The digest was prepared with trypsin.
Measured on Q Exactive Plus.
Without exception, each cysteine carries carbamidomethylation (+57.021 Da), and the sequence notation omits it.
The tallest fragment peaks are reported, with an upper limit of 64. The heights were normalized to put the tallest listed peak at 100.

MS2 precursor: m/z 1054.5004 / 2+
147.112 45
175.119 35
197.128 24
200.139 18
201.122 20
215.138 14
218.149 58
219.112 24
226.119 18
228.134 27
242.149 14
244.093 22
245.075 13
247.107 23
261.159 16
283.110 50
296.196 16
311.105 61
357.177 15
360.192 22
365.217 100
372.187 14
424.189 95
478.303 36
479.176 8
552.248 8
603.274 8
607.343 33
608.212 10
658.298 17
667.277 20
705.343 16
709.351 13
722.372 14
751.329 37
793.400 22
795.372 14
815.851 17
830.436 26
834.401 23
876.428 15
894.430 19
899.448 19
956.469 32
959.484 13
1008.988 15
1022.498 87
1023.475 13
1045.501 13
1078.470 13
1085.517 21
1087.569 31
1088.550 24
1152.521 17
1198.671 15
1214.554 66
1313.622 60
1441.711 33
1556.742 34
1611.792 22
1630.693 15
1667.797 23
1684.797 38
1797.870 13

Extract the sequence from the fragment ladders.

Precursor record: m/z 1054.5004 | charge 2+ | neutral mass 2106.986 Da.

y ions in order from the C-terminus, measured from water plus a proton (19.018):
y1 147.112: +128.094 = K
y2 218.149: +71.037 = A
y3 365.217: +147.068 = F
y4 478.303: +113.086 = L/I
y5 607.343: +129.040 = E
y6 722.372: +115.029 = D
y7 793.400: +71.028 = A
y8 956.469: +163.069 = Y
y9 1085.517: +129.048 = E
y10 1214.554: +129.037 = E
y11 1313.622: +99.068 = V
y12 1441.711: +128.089 = K
y13 1556.742: +115.031 = D
y14 1684.797: +128.055 = Q
y15 1797.870: +113.073 = L/I
From the final y ion to the full peptide (MH+): 310.12 = a gap that may be F + Y (this step gives no order)

b series | from N-terminus | start H+ (1.007):
b2 311.105: +310.098 = a gap that may be M(+15.99) + Y (this step gives no order)
b3 424.189: +113.084 = L/I
b4 552.248: +128.059 = Q
b5 667.277: +115.029 = D
b6 795.372: +128.095 = K
b7 894.430: +99.058 = V
b8 1023.475: +129.045 = E
b9 1152.521: +129.046 = E
b ion 1630.693: +478.172 = a gap of unknown composition

Combined: [310.098]LQDKVEEYADELFAK. These steps give only the mass of each gap. L = Leu or Ile.

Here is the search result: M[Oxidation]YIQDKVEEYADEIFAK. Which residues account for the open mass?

M[Oxidation]Y weighs 310.099, for the gap of 310.098.
Peptide mass: 2106.982 Da (calculated).

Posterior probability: 0.99
Identified fragments: 147.112 = y1 | 200.139 = y2-H2O | 201.122 = y2-NH3 | 218.149 = y2 | 219.112 = internal-FA | 242.149 = internal-IQ | 244.093 = internal-QD | 245.075 = internal-DE | 247.107 = b2-CH4SO | 261.159 = internal-IF | 283.110 = a2 | 311.105 = b2 | 357.177 = internal-IQD | 360.192 = b3-CH4SO | 365.217 = y3 | 372.187 = internal-QDK | 424.189 = b3 | 478.303 = y4 | 479.176 = internal-EYAD | 552.248 = b4 | 603.274 = b5-CH4SO | 607.343 = y5 | 658.298 = b10^2 | 667.277 = b5 | 705.343 = y6-NH3 | 722.372 = y6 | 751.329 = b12^2 | 793.400 = y7 | 795.372 = b6 | 815.851 = b13^2 | 830.436 = b7-CH4SO | 834.401 = y14-NH3^2 | 876.428 = b7-H2O | 894.430 = b7 | 899.448 = y15^2 | 956.469 = y8 | 959.484 = b8-CH4SO | 1022.498 = parent-CH4SO^2 | 1023.475 = b8 | 1045.501 = parent-H2O^2 | 1085.517 = y9 | 1152.521 = b9 | 1214.554 = y10 | 1313.622 = y11 | 1441.711 = y12 | 1556.742 = y13 | 1630.693 = b13 | 1667.797 = y14-NH3 | 1684.797 = y14 | 1797.870 = y15